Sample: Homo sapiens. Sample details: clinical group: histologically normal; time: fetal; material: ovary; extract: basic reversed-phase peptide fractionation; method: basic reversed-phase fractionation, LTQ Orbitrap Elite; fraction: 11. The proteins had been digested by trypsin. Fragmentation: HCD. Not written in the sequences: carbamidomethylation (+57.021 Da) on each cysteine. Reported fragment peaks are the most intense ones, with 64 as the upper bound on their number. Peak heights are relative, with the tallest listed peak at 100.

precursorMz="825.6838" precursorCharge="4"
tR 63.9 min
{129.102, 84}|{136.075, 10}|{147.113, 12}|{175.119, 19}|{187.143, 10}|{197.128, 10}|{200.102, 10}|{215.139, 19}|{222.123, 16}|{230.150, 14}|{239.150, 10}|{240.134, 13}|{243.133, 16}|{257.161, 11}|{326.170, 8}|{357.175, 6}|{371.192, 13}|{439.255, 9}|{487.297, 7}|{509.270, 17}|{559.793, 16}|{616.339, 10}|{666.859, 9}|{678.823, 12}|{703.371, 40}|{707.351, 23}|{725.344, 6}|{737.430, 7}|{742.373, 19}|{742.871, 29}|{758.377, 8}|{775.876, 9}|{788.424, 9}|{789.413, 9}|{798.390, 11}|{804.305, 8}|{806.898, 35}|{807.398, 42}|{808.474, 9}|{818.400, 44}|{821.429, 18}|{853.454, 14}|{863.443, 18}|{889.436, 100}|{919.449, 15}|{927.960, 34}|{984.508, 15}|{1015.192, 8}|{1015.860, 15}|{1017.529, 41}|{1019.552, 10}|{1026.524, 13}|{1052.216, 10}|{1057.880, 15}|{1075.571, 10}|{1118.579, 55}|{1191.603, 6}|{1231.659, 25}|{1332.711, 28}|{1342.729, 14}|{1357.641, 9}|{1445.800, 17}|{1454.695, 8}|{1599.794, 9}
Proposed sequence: KQELQDERDSLAAQLEITLTKADSEQLAR
Match confidence: 99%
Elemental formula: C138H235N41O52 | Calculated monoisotopic mass: 3298.7005 Da | Precursor mass error: +1.7 ppm | Share of listed intensity explained: 74% | Backbone bonds with an ion: 18 of 28 | Source protein: Rho-associated protein kinase 2 (ROCK2, O75116) | Position in protein: 901-929 | Observed mass: 3298.706 Da | Stretches of unproven order: E3-D6, E7-A12, Q26-A28
Fragment ions:
{129.102, 84} n/a|{136.075, 10} n/a|{147.113, 12} n/a|{175.119, 19} y1|{187.143, 10} internal-IT-CO|{197.128, 10} internal-IT-H2O|{200.102, 10} internal-AQ|{215.139, 19} internal-IT|{222.123, 16} n/a|{230.150, 14} internal-TK|{239.150, 10} b2-H2O|{240.134, 13} b2-NH3|{243.133, 16} internal-EL|{257.161, 11} b2|{326.170, 8} n/a|{357.175, 6} internal-LQD|{371.192, 13} internal-QEL|{439.255, 9} n/a|{487.297, 7} y4|{509.270, 17} y9^2|{559.793, 16} y10^2|{616.339, 10} y5|{666.859, 9} y12^2|{678.823, 12} n/a|{703.371, 40} y6|{707.351, 23} b12^2|{725.344, 6} b6-NH3|{737.430, 7} n/a|{742.373, 19} b6|{742.871, 29} b13^2|{758.377, 8} n/a|{775.876, 9} n/a|{788.424, 9} n/a|{789.413, 9} n/a|{798.390, 11} b14-NH3^2|{804.305, 8} n/a|{806.898, 35} b14^2|{807.398, 42} b14^2 isotope|{808.474, 9} n/a|{818.400, 44} y7|{821.429, 18} parent-NH3^4|{853.454, 14} y23^3|{863.443, 18} b15^2|{889.436, 100} y8|{919.449, 15} b16-NH3^2|{927.960, 34} b16^2|{984.508, 15} b17^2|{1015.192, 8} y27^3|{1015.860, 15} n/a|{1017.529, 41} y9|{1019.552, 10} n/a|{1026.524, 13} b18-NH3^2|{1052.216, 10} n/a|{1057.880, 15} y28^3|{1075.571, 10} n/a|{1118.579, 55} y10|{1191.603, 6} n/a|{1231.659, 25} y11|{1332.711, 28} y12|{1342.729, 14} n/a|{1357.641, 9} n/a|{1445.800, 17} y13|{1454.695, 8} n/a|{1599.794, 9} n/a